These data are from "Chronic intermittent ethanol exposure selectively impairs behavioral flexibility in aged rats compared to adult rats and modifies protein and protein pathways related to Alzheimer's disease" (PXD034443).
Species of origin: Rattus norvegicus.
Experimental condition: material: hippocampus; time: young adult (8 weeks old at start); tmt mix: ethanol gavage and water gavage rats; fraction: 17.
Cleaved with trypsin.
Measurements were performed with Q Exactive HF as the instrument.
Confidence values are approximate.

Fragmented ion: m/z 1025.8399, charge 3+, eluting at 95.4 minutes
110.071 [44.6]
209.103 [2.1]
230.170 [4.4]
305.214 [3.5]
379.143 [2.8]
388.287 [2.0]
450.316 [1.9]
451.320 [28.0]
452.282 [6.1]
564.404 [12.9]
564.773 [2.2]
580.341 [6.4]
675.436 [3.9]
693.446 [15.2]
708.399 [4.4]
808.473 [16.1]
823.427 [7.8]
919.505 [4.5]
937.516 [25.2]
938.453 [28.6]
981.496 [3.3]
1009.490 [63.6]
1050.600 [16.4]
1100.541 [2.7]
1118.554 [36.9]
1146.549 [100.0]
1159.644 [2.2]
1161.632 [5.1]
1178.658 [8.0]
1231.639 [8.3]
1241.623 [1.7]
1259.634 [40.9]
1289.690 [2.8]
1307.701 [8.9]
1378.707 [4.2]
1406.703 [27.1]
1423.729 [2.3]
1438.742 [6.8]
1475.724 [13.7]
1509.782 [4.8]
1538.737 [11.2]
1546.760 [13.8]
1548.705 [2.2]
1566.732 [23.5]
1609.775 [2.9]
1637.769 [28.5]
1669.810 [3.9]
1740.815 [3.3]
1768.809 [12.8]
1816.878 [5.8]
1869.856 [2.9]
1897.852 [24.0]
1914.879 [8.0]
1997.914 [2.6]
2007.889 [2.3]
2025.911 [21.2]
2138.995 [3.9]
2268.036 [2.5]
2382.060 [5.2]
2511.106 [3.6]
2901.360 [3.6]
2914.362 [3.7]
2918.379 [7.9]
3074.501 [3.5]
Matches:
1) (tmtpro)-FQQDDAHIFC(cam)AMEQIEDEIK(tmtpro), probability 0.99
Modified residues: a TMTpro tag on the N-terminus, carbamidomethylation on C10 and a TMTpro tag on K20
Monoisotopic mass: 3074.4975 Da
Mass error: +0.1 ppm
Intensity explained: 90%
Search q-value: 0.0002
Stretches of unproven order: none
Ions assigned: [(110.071, "immonium H"), (209.103, "int AH"), (305.214, "tag ion"), (379.143, "int FC(cam)A"), (451.320, "y1+"), (452.282, "b1+"), (564.404, "y2+"), (564.773, "b7-H2O++"), (580.341, "b2+"), (675.436, "y3-H2O+"), (693.446, "y3+"), (708.399, "b3+"), (808.473, "y4+"), (823.427, "b4+"), (919.505, "y5-H2O+"), (937.516, "y5+"), (938.453, "b5+"), (981.496, "a6+"), (1009.490, "b6+"), (1050.600, "y6+"), (1118.554, "a7+"), (1146.549, "b7+"), (1161.632, "y7-NH3+"), (1178.658, "y7+"), (1231.639, "a8+"), (1241.623, "b8-H2O+"), (1259.634, "b8+"), (1289.690, "y8-H2O+"), (1307.701, "y8+"), (1378.707, "a9+"), (1406.703, "b9+"), (1438.742, "y9+"), (1509.782, "y10+"), (1538.737, "a10+"), (1566.732, "b10+"), (1609.775, "a11+"), (1637.769, "b11+"), (1669.810, "y11+"), (1740.815, "a12+"), (1768.809, "b12+"), (1816.878, "y12+"), (1869.856, "a13+"), (1897.852, "b13+"), (1997.914, "a14+"), (2007.889, "b14-H2O+"), (2025.911, "b14+"), (2138.995, "b15+"), (2268.036, "b16+")]